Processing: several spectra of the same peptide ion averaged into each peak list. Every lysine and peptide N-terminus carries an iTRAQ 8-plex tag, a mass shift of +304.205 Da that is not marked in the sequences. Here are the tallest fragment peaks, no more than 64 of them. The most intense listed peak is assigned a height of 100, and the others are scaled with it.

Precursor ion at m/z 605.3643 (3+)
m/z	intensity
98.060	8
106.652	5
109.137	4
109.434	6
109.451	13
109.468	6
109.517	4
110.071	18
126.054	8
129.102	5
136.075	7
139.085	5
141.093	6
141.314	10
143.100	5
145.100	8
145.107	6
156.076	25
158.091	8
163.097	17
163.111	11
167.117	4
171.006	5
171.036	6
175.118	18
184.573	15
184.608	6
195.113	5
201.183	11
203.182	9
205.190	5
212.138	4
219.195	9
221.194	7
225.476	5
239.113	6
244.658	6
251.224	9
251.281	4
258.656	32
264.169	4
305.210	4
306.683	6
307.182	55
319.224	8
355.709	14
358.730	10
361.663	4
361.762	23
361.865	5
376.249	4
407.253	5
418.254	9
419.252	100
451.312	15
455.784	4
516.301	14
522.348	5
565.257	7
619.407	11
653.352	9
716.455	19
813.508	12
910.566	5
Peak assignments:
305.210  intact tag
358.730  y4++
407.253  y5++
419.252  b1
451.312  y1
455.784  y6++
516.301  b2
522.348  y2
619.407  y3
716.455  y4
813.508  y5
910.566  y6
Possible identities:
1) NPPPPPPPPPAK | 99%
PTMs: only the fixed ones
Elemental formula: C72[13C]14H136N20[15N]2O20
Calculated monoisotopic mass: 1813.0712 Da
Order not shown by the fragments: none

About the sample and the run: Organism(s): Arabidopsis thaliana. The experiment used HCD for fragmentation.